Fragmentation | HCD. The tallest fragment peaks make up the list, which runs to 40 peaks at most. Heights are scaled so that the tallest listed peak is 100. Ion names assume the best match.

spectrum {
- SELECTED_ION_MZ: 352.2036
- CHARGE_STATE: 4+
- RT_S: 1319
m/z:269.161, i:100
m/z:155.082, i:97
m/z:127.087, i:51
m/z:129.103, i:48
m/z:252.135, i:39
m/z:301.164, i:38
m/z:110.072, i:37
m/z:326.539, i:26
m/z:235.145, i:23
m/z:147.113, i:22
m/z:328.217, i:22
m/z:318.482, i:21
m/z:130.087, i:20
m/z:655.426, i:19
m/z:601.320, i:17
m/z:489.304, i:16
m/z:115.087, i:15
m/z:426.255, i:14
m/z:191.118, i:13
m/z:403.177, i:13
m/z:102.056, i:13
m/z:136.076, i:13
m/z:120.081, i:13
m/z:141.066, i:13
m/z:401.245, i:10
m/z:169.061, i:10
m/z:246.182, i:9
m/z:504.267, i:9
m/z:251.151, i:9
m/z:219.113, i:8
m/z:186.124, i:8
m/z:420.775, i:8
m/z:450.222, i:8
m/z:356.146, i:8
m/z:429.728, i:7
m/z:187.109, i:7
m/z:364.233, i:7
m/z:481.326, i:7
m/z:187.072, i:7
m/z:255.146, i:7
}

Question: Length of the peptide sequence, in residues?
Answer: It contains 13 residues.

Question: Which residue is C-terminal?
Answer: Lysine, written K.

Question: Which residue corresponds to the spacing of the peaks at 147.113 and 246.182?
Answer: The gap amounts to 99.069; the matching residue is valine (V) at residue mass 99.068.

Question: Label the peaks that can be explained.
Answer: 147.113: y1+ +K | 246.182: y2+ +V | 655.426: y6+ | 328.217: y6++ | 420.775: y8++ +GK | 489.304: y9++ +H | 326.539: y9+++ | 364.233: y10+++ +L | 426.255: y12+++ +GE | 187.072: b2+ +EG | 129.103: y1-H2O+ | 130.087: y1-NH3+ | 169.061: b2-H2O+ | 102.056: a1+ | 481.326: KPVR internal | 110.072: H immonium

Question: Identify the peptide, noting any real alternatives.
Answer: EGELHGKPVRGVK
Reliability: almost certain, 99%

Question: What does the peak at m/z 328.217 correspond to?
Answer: m/z 328.217 is y6++: the last 6 residues (PVRGVK), charge 2+.